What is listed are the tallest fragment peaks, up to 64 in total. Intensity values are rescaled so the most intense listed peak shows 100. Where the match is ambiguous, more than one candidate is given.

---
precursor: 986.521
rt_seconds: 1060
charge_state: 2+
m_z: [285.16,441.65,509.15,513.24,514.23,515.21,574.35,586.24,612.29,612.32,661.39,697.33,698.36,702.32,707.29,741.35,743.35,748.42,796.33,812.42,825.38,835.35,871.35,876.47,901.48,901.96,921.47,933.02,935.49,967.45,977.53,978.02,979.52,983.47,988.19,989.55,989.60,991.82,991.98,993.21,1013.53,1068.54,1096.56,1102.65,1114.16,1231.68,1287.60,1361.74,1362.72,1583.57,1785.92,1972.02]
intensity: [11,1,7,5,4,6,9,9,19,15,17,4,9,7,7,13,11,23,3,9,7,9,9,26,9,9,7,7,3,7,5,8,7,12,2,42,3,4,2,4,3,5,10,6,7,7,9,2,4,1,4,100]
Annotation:
p	1972.02
y10	989.55
y9	876.47
y8	748.42
y7	661.39
b5	612.32
b6	741.35
b8	983.47
b2	285.16
b9	1096.56
y6	574.35
y17++	901.48
p-NH3++	978.02
y12	1231.68
y11	1102.65
b4	513.24
p-H2O++	977.53
ID: [Carbamidomethyl]-LNNNVEELLQSSLSLGGK
Confidence in the match: 0.90
Runners-up: nothing close
Molecular formula: C83H142N24O31
Explained intensity: 60%
Cleavages seen: 11 of 17
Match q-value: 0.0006
Protein match: Acrosin-binding protein (Acrbp, Q3V140)
Residues: 171-188
Organism: Mus musculus
Measured neutral mass: 1971.027 Da
Order not shown by the fragments: L13-K18

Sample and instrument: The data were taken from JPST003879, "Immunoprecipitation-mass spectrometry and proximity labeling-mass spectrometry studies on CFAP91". Species of origin: Mus musculus. Experimental condition: method: nanoLC-MS/MS, timsTOF Pro. Protease for the digest: trypsin.